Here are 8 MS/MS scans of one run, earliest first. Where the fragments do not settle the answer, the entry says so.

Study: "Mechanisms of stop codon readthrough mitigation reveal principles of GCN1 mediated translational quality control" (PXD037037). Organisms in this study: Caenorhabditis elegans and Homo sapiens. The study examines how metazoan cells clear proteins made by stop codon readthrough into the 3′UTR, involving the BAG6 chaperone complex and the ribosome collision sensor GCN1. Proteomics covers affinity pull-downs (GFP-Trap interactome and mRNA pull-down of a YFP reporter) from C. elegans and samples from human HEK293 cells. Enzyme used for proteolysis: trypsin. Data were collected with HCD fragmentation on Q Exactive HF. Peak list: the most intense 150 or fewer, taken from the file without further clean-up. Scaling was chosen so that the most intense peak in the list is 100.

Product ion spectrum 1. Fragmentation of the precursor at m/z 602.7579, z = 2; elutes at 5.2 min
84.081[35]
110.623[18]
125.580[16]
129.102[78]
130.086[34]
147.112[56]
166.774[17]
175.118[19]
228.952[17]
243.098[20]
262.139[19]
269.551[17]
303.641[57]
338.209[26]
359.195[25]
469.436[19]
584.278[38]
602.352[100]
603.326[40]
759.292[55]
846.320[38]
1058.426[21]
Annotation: no assignments
Candidates: unknown

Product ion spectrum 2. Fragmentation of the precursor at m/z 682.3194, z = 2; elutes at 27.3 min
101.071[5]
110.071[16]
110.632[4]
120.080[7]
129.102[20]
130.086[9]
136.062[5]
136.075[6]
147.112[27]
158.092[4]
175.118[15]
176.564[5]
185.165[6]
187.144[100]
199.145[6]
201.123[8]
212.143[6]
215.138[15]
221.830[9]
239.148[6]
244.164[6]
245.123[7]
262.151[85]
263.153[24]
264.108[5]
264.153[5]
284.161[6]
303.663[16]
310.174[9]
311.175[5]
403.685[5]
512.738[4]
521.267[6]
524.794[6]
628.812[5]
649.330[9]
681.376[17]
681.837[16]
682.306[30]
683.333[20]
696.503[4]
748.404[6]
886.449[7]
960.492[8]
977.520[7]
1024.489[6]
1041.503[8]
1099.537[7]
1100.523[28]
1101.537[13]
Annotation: no assignments
Candidates: unassigned

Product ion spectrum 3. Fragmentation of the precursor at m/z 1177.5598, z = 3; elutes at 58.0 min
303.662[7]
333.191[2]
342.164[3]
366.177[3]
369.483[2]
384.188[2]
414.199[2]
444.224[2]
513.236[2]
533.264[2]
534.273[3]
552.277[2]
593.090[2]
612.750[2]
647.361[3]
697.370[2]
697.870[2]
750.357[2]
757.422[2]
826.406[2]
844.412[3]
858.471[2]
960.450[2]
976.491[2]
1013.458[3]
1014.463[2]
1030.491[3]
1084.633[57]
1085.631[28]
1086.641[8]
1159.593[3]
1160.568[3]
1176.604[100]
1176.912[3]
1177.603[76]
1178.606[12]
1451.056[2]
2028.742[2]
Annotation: no assignments
Candidates: unassigned

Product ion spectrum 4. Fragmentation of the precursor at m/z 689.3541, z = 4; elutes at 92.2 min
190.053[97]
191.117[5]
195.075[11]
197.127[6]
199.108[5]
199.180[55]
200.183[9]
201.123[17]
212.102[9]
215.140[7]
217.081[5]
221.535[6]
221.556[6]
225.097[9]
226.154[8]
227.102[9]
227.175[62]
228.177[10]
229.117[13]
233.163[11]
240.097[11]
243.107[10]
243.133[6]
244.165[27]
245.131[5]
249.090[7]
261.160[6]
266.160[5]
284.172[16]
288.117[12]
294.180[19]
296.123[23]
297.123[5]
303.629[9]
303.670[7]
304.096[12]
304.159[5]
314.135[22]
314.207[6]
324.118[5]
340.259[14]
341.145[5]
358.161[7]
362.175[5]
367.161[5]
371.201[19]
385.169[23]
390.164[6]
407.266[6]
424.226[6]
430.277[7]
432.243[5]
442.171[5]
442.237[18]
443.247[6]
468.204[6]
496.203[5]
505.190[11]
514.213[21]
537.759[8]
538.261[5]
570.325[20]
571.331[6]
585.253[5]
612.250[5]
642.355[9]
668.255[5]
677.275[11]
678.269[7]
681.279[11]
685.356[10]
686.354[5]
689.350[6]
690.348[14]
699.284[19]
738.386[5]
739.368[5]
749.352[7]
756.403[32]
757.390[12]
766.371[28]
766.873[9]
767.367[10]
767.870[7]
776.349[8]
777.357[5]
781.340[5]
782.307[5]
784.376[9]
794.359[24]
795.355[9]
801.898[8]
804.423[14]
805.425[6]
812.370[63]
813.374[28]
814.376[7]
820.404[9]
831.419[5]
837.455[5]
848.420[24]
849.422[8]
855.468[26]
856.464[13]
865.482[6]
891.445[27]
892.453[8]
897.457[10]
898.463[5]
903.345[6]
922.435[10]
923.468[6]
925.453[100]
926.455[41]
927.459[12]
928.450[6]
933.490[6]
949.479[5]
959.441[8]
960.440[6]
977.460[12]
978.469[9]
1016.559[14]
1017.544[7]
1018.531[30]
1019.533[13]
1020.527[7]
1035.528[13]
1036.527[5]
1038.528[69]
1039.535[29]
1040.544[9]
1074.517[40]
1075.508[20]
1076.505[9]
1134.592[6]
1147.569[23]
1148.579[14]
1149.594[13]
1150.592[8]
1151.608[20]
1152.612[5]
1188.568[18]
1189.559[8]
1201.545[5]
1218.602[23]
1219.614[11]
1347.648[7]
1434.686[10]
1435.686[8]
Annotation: no assignments
Candidates: none found

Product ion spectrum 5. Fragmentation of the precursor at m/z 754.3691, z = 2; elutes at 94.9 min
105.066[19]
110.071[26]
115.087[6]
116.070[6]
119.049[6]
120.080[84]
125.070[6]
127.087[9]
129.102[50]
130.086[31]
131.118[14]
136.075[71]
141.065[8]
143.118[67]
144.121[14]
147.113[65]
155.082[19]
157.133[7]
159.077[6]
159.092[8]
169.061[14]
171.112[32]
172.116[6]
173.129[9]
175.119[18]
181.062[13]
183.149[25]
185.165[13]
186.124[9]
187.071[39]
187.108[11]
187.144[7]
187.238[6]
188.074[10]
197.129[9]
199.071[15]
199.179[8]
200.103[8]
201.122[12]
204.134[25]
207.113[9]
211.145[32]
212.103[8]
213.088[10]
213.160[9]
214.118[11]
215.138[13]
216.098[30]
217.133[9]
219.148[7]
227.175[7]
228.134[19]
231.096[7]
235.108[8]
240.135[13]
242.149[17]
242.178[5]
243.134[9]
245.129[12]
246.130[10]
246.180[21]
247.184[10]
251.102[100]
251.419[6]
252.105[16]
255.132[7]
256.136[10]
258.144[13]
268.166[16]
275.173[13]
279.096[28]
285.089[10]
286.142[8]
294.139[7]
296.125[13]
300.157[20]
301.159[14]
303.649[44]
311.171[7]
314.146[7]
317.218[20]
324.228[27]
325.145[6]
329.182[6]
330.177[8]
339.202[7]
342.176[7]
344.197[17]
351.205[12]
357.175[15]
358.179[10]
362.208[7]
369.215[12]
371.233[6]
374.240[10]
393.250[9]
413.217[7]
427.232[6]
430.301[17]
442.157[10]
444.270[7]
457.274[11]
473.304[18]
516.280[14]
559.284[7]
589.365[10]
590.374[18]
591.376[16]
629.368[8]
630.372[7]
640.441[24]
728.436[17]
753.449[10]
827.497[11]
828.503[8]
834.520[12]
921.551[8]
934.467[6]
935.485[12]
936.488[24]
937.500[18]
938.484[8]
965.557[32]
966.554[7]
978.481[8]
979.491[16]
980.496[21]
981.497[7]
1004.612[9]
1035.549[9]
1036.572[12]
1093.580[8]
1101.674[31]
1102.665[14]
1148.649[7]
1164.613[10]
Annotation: no assignments
Candidates: unidentified

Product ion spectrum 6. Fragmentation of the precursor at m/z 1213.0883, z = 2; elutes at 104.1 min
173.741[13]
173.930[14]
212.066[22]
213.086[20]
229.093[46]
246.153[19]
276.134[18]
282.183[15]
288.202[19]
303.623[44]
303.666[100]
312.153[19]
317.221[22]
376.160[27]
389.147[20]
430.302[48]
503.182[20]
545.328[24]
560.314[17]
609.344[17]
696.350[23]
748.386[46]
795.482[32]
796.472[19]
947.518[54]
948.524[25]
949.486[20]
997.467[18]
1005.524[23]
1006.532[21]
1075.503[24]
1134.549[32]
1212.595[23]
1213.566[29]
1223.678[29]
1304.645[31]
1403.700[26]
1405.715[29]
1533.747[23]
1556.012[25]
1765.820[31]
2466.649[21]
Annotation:
246.153,y(2)
560.314,y(5)
748.386,y(7)
1134.549,y(11)
1304.645,y(13)
1405.715,y(14)
1533.747,y(15)
Candidates:
- IYPEEM(+15.99)IQTGISAIDGMNSIAR 90%

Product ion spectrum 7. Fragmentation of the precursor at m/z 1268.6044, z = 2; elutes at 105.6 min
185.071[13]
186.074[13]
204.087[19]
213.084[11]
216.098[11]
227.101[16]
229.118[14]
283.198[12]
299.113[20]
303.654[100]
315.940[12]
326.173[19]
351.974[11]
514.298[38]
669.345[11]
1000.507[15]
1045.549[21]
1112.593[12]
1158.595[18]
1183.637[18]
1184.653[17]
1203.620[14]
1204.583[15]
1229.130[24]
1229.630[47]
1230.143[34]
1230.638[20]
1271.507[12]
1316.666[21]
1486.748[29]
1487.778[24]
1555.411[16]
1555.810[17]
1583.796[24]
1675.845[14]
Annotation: no assignments
Candidates: unidentified

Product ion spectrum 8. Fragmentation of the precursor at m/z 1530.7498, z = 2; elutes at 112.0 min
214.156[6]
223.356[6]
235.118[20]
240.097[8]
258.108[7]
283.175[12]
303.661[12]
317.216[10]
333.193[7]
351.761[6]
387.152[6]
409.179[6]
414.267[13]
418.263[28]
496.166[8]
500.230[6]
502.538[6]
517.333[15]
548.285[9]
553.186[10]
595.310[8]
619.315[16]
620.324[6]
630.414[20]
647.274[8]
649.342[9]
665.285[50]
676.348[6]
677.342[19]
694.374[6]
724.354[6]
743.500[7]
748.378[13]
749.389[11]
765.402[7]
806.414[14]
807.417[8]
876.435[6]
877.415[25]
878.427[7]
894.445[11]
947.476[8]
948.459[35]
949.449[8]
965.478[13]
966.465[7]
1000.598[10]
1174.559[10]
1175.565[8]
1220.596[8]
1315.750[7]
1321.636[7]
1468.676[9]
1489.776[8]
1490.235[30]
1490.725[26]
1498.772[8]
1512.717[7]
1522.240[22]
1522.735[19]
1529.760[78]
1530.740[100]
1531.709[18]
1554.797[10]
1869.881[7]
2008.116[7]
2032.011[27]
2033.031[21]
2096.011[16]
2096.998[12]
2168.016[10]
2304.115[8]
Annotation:
317.216,y(3)
418.263,y(4)
517.333,y(5)
630.414,y(6)
743.500,y(7)
1000.598,y(9)
1315.750,y(12)
2096.011,y(18)
694.374,b(6)
765.402,b(7)
894.445,b(8)
965.478,b(9)
2032.011,y(18)-64
676.348,b(6)-18
677.342,b(6)-17
748.378,b(7)-17
876.435,b(8)-18
877.415,b(8)-17
947.476,b(9)-18
948.459,b(9)-17
1174.559,b(11)-17
1321.636,b(12)-17
1468.676,b(13)-17
1522.240,precursor-17^2+
1530.740,precursor^2+
240.097,internal EQ-18
258.108,internal EQ
387.152,internal EQE
409.179,internal HAEA
500.230,internal EQEI
619.315,internal PIHAEA
878.427,b(8)-17 13C
1175.565,b(11)-17 13C
1522.735,precursor-17^2+ 13C
2033.031,y(18)-64 13C
2096.998,y(18) 13C
Candidates:
- QFAPIHAEAPEFM(+15.99)EMSVEQEILVTGIK 50%
- QFAPIHAEAPEFMEM(+15.99)SVEQEILVTGIK 35%